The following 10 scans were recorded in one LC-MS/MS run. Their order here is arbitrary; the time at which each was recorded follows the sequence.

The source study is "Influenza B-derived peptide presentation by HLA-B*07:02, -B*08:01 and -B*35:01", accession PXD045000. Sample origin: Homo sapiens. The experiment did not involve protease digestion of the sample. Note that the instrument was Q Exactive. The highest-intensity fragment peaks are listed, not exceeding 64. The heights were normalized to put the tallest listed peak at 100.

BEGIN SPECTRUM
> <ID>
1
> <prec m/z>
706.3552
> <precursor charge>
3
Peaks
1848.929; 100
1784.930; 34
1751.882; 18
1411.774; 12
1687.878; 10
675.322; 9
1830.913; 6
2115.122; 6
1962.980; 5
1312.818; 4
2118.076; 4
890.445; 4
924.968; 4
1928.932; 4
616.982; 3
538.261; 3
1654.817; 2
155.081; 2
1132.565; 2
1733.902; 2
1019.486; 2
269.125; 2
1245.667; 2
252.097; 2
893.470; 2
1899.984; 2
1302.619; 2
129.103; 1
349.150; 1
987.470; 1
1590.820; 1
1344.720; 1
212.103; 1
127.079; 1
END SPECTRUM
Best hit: GPNPPYM(ox)VLLESKHFTRD
Confidence: firm
Ion assignments:
- 1848.93: y15+
- 1784.93: y15-CH4SO+
- 1751.88: y14+
- 1687.88: y14-CH4SO+
- 675.32: y5+
- 1830.91: y15-H2O+
- 1962.98: y16+
- 890.45: y7+
- 924.97: y15++
- 616.98: y15+++
- 538.26: y4+
- 1654.82: y13+
- 155.08: b2+
- 1132.57: y9+
- 1019.49: y8+
- 269.13: b3+
- 1245.67: y10+
- 252.10: b3-NH3+
- 349.15: b4-NH3+
- 1590.82: y13-CH4SO+
- 1344.72: y11+
- 212.10: int. PN
Elution time: 42.8 minutes

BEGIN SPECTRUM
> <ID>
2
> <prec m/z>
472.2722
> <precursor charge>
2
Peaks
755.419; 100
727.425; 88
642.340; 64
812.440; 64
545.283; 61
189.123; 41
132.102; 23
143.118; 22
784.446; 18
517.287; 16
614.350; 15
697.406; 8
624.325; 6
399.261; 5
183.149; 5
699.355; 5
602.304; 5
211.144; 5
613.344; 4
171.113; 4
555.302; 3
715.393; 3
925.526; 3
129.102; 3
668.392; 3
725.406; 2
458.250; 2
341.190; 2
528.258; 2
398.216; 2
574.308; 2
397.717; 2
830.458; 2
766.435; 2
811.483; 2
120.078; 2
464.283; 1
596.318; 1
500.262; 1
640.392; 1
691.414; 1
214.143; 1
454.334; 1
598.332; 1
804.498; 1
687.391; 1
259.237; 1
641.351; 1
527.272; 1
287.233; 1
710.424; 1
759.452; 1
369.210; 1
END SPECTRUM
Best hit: SPRGFPLGL
Confidence: firm
Ion assignments:
- 755.42: b7+
- 727.43: a7+
- 642.34: b6+
- 812.44: b8+
- 545.28: b5+
- 189.12: y2+
- 132.10: y1+
- 784.45: a8+
- 517.29: a5+
- 624.33: b6-H2O+
- 399.26: y4+
- 183.15: int. PL-CO
- 211.14: int. PL
- 171.11: y2-H2O+
- 555.30: int. PRGFP
- 668.39: int. PRGFPL
- 458.25: int. PRGF
- 341.19: b3+
- 528.26: b5-NH3+
- 398.22: b4+
- 397.72: b8-H2O++
- 120.08: immonium F
- 527.27: b5-H2O+
- 759.45: y7+
- 369.21: b7-H2O++
Elution time: 52.2 minutes

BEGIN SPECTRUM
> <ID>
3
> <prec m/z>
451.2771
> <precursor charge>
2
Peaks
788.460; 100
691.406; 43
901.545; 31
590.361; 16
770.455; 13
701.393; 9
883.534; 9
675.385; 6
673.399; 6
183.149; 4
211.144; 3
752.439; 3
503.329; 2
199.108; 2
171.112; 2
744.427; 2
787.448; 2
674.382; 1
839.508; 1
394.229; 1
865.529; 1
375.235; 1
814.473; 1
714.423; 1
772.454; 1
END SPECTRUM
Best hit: LPTSKRSL
Confidence: firm
Ion assignments:
- 788.46: y7+
- 691.41: y6+
- 901.55: precursor+
- 590.36: y5+
- 770.46: b7+
- 673.40: y6-H2O+
- 183.15: a2+
- 211.14: b2+
- 752.44: b7-H2O+
- 503.33: y4+
- 199.11: int. PT
- 171.11: int. PT-CO
- 674.38: y6-NH3+
- 375.24: y3+
Elution time: 21.3 minutes

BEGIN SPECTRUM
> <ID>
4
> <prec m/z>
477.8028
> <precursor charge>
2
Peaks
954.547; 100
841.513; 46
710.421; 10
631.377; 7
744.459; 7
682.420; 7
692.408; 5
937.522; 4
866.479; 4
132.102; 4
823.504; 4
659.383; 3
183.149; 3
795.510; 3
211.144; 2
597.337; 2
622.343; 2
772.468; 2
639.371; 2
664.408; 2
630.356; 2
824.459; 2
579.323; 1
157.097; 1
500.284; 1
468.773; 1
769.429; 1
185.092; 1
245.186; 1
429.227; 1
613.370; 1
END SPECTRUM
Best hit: IPIKNGSLL
Confidence: good
Ion assignments:
- 841.51: y8+
- 710.42: b7+
- 631.38: y6+
- 744.46: y7+
- 682.42: a7+
- 692.41: b7-H2O+
- 132.10: y1+
- 823.50: b8+
- 183.15: a2+
- 795.51: a8+
- 211.14: b2+
- 597.34: int. PIKNGS
- 245.19: y2+
- 613.37: y6-H2O+
Elution time: 40.8 minutes

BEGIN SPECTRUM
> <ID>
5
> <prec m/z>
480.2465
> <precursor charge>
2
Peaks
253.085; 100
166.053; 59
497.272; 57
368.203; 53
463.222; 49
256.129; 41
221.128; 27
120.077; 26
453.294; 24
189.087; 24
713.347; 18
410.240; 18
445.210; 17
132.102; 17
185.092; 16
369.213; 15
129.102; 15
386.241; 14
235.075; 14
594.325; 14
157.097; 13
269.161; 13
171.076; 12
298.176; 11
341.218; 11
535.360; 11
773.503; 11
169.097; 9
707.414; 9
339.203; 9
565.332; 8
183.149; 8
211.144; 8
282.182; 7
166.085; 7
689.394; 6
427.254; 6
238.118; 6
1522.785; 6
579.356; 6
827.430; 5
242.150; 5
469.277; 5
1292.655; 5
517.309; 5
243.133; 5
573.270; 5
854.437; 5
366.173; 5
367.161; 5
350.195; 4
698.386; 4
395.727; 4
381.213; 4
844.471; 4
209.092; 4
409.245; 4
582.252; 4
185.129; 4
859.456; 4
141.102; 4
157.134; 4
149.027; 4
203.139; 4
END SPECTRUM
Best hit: SPALQPLSM(ox)
Confidence: firm
Ion assignments:
- 253.09: y2+
- 166.05: y1+
- 497.27: b5+
- 463.22: y4+
- 256.13: b3+
- 189.09: y2-CH4SO+
- 410.24: int. PALQ
- 445.21: y4-H2O+
- 185.09: b2+
- 369.21: b4+
- 235.08: y2-H2O+
- 594.33: b6+
- 157.10: a2+
- 298.18: int. PLS
- 341.22: a4+
- 169.10: int. PA
- 707.41: b7+
- 339.20: int. LQP
- 183.15: int. PL-CO
- 211.14: int. PL
- 282.18: int. PAL
- 689.39: b7-H2O+
- 238.12: b3-H2O+
- 242.15: int. LQ
- 469.28: a5+
- 573.27: y5-H2O+
- 854.44: y8-H2O+
- 366.17: y3+
- 185.13: int. AL
- 141.10: int. PA-CO
- 157.13: int. AL-CO
Elution time: 45.1 minutes

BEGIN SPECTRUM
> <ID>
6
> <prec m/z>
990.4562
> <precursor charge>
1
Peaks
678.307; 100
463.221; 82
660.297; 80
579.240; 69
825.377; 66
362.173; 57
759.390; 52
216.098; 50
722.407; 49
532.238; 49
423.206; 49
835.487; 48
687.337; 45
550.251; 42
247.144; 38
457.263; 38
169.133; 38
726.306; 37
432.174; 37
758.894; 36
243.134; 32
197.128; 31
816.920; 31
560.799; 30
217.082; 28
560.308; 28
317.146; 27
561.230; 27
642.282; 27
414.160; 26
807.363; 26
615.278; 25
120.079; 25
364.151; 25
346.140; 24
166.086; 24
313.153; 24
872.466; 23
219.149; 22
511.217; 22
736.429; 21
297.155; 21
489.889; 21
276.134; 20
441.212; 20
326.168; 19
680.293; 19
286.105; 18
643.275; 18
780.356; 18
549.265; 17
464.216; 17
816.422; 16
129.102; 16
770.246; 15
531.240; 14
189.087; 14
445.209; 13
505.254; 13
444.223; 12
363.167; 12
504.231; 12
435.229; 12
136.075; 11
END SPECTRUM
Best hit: VFDTSQFF
Confidence: firm
Ion assignments:
- 678.31: b6+
- 463.22: b4+
- 660.30: b6-H2O+
- 825.38: b7+
- 362.17: b3+
- 532.24: b5-H2O+
- 550.25: b5+
- 247.14: b2+
- 726.31: y6-H2O+
- 432.17: int. DTSQ
- 317.15: int. TSQ
- 807.36: b7-H2O+
- 120.08: immonium F
- 364.15: int. FDT
- 346.14: int. FDT-H2O
- 166.09: y1+
- 313.15: y2+
- 219.15: a2+
- 511.22: y4-NH3+
- 441.21: y3+
- 464.22: int. TSQF
- 445.21: b4-H2O+
- 363.17: int. SQF
Elution time: 74.0 minutes

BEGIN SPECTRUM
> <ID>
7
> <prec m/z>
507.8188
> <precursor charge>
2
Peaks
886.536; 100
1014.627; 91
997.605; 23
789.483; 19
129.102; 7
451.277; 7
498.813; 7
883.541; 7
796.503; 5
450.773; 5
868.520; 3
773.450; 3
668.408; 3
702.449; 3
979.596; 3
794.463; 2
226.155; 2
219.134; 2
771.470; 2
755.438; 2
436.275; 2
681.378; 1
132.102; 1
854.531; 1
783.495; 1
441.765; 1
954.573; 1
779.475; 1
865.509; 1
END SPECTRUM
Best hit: KPSTRILSI
Confidence: firm
Ion assignments:
- 886.54: y8+
- 1014.63: precursor+
- 789.48: y7+
- 498.81: precursor-H2O++
- 883.54: b8+
- 796.50: b7+
- 868.52: y8-H2O+
- 668.41: int. PSTRIL
- 702.45: y6+
- 226.16: b2+
- 219.13: y2+
- 771.47: y7-H2O+
- 132.10: y1+
- 779.48: b7-NH3+
Elution time: 31.7 minutes

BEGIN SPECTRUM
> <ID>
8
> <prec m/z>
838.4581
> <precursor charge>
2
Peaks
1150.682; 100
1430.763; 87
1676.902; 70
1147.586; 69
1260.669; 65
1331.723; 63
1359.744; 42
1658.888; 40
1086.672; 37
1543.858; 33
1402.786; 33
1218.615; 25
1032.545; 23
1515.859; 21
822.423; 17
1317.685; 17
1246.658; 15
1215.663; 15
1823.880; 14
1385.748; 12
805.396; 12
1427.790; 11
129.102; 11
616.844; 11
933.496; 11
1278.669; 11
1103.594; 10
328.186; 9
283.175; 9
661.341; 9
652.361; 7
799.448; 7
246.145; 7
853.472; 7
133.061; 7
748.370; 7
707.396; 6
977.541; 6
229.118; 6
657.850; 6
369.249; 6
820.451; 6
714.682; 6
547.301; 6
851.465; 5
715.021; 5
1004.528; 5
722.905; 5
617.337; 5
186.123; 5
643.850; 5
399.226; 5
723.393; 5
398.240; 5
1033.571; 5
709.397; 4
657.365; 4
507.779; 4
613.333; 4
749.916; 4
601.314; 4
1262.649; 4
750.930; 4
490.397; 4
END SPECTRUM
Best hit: TRAAFNSGKVDIVAIN
Confidence: firm
Ion assignments:
- 1430.76: b14+
- 1147.59: b11+
- 1260.67: b12+
- 1359.74: b13+
- 1543.86: b15+
- 1402.79: a14+
- 1515.86: a15+
- 805.40: b8+
- 933.50: b9+
- 328.19: int. VDI
- 661.34: b6+
- 246.15: y2+
- 133.06: y1+
- 748.37: b7+
- 229.12: y2-NH3+
- 547.30: b5+
- 399.23: y4-NH3+
- 398.24: y4-H2O+
- 507.78: b10-H2O++
Elution time: 40.3 minutes

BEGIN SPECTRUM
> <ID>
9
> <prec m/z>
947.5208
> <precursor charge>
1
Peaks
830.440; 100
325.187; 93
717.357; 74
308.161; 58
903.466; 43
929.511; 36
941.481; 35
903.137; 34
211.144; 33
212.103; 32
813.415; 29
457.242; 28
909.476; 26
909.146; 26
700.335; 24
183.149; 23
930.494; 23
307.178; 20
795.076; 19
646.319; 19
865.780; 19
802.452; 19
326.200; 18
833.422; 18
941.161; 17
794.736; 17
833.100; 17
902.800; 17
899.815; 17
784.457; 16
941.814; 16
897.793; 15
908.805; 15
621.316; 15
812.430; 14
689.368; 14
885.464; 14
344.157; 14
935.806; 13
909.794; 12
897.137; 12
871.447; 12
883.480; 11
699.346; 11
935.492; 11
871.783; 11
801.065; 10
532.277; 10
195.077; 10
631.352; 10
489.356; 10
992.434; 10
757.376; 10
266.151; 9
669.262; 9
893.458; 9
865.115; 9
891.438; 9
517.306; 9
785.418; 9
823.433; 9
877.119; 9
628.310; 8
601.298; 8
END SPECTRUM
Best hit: YPIGTNAIV
Confidence: firm
Ion assignments:
- 830.44: b8+
- 717.36: b7+
- 929.51: precursor-H2O+
- 813.42: b8-NH3+
- 700.34: b7-NH3+
- 930.49: precursor-NH3+
- 646.32: b6+
- 802.45: a8+
- 784.46: y8+
- 812.43: b8-H2O+
- 344.16: int. GTNA
- 699.35: b7-H2O+
- 532.28: b5+
- 628.31: b6-H2O+
Elution time: 54.9 minutes

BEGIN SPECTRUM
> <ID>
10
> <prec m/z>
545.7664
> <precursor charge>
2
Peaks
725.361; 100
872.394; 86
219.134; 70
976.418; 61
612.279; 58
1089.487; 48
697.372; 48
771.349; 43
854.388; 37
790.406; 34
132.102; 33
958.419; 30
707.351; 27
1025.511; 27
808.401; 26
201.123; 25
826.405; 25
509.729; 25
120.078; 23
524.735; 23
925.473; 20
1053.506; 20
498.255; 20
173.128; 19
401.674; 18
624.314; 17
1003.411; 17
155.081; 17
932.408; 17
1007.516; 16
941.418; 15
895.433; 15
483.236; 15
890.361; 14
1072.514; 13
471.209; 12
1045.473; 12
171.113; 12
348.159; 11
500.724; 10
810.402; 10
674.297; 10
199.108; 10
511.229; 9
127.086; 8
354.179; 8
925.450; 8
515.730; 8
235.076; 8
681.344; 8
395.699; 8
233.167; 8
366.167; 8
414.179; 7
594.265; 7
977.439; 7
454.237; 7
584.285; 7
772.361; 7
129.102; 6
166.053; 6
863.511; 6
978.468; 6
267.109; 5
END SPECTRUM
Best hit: TPFHEIM(ox)SL
Confidence: firm
Ion assignments:
- 725.36: b6+
- 872.39: b7+
- 219.13: y2+
- 612.28: b5+
- 771.35: int. PFHEIM(ox)
- 854.39: b7-H2O+
- 132.10: y1+
- 707.35: b6-H2O+
- 808.40: b7-CH4SO+
- 201.12: y2-H2O+
- 925.47: y8-CH4SO+
- 624.31: int. PFHEI
- 941.42: b8-H2O+
- 895.43: b8-CH4SO+
- 483.24: b4+
- 471.21: b8-H2O++
- 171.11: a2+
- 348.16: y3-H2O+
- 199.11: b2+
- 511.23: int. PFHE
- 354.18: b6-H2O++
- 366.17: y3+
- 414.18: int. FHE
- 594.27: b5-H2O+
- 584.29: a5+
Elution time: 45.2 minutes